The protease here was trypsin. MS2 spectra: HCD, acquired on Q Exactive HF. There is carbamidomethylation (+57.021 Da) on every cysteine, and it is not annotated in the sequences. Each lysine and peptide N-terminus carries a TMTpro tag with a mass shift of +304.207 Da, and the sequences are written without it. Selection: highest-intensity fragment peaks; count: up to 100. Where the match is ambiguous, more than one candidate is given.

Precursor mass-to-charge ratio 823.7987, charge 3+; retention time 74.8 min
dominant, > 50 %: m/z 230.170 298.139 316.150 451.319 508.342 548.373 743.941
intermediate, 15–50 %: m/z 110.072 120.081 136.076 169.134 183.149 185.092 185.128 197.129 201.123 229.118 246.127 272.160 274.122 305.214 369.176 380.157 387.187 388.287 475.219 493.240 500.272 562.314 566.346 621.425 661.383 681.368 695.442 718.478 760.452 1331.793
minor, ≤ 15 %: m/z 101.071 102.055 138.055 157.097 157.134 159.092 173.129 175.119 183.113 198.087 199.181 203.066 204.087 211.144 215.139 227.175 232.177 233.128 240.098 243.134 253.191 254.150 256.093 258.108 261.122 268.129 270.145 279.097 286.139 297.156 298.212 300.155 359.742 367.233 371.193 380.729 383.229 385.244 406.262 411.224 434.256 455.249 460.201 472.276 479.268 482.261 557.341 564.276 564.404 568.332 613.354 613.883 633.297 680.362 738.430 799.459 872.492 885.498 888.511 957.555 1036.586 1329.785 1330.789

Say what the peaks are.
y(1) (451.319), y(2) (548.373), intact tag (305.214), b(3) (661.383), b(4) (760.452), y(3) (695.442), Imm-F (120.081), b(2) (562.314), Imm-Q (101.071), b(5) (888.511), b(1) (434.256), Imm-E (102.055), a(1) (406.262)

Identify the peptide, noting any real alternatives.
{"EQVVQSVESVNGTIFPK": "99%"}

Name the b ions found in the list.
b1, b2, b3, b4 and b5.

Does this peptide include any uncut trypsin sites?
Count: 0.